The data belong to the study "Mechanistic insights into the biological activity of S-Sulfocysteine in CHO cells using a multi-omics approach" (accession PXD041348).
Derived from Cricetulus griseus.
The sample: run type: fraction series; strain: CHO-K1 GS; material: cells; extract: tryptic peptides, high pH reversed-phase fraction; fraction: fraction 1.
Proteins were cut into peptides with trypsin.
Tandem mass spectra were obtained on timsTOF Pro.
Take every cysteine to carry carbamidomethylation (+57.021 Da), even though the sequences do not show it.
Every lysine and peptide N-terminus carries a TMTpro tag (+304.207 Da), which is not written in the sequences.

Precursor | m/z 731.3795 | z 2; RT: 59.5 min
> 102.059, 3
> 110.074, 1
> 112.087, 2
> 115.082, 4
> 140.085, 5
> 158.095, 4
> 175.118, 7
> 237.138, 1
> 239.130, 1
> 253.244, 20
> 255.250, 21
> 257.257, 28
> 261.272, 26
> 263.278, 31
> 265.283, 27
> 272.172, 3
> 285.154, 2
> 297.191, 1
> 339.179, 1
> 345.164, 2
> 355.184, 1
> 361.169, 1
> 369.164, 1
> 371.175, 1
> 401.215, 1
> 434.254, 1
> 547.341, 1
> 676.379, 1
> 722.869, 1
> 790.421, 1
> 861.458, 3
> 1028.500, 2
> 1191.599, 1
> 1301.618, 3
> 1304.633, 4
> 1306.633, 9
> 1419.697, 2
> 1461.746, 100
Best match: EIENAAEEPR
Conf.: fairly confident
Mods: only the fixed ones
Elemental formula: C55[13C]7H101N15[15N]2O23
Precursor mass error: +0.9 ppm
Intensity explained: 38%
Precursor neutral mass: 1460.744 Da
Order not fixed by the main ion series: A6-E7
Explained peaks: imm. R-NH3 = 112.087, y1 = 175.118, y2 = 272.172, y3 = 401.215, b1 = 434.254, b2 = 547.341, b3 = 676.379, prec-NH3²⁺ = 722.869, b4 = 790.421, b5 = 861.458, y9 = 1028.500, prec = 1461.746